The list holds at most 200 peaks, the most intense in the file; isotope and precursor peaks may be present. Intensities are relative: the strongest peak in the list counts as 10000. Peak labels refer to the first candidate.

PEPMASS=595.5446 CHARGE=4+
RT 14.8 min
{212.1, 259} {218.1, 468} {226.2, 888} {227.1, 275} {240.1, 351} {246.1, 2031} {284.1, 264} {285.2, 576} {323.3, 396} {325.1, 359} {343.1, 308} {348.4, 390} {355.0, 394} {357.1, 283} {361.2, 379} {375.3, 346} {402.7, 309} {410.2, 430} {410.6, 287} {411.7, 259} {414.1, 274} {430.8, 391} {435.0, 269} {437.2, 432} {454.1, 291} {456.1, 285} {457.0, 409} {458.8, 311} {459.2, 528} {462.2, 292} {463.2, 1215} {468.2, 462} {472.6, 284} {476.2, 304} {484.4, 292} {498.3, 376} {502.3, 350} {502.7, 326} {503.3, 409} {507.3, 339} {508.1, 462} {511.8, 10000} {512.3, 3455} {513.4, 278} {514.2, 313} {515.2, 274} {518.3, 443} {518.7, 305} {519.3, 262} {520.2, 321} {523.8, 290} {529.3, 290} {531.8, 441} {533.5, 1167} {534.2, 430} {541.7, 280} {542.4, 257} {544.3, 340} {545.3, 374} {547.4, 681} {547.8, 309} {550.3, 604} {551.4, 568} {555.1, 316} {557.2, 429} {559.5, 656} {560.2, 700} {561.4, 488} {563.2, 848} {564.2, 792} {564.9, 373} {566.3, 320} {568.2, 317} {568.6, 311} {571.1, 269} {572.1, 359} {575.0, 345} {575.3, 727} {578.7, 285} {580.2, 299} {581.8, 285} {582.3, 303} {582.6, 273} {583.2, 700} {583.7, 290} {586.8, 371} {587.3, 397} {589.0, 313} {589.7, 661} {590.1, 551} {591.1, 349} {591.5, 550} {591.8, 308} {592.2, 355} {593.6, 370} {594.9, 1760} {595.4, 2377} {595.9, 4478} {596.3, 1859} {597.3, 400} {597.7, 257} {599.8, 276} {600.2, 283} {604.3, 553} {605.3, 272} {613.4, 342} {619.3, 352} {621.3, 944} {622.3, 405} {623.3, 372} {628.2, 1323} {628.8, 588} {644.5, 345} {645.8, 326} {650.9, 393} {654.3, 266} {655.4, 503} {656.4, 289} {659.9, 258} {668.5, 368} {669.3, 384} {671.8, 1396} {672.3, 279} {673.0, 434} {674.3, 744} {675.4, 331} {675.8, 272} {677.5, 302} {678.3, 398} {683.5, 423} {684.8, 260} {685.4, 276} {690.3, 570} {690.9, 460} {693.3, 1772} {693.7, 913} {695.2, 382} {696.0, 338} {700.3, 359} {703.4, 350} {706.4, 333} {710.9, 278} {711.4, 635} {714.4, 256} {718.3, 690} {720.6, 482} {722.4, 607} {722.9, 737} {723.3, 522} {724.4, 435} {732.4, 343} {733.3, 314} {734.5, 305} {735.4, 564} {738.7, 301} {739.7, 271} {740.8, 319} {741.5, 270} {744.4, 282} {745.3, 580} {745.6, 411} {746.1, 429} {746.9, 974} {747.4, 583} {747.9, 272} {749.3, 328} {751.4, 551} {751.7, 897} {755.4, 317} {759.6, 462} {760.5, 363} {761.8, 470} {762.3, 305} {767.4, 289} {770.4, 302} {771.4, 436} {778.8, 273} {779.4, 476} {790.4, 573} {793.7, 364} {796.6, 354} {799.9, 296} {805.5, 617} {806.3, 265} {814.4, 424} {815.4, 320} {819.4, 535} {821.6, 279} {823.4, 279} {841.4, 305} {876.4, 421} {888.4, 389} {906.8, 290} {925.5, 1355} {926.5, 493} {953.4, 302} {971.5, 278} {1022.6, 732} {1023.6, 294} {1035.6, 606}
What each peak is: 246.1 y2+; 628.2 y11++; 671.8 y12++; 226.2 b2+; 550.3 b5+; 621.3 b6+; 563.2 b11++; 622.3 b6+ isotope
Candidate: KPNPLANSNTSGYSESKKDDAR (very high)
Formula: C98H159N31O38; Monoisotopic mass: 2378.1462 Da; Precursor error: +1.3 ppm; Cleavages seen: 6 of 21; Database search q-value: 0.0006; Taxon: Homo sapiens

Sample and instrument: This one is from Homo sapiens. Digestion: trypsin. Instrument: LTQ Orbitrap; fragmentation: HCD. MS2 resolution: low (0.5 m/z tolerance).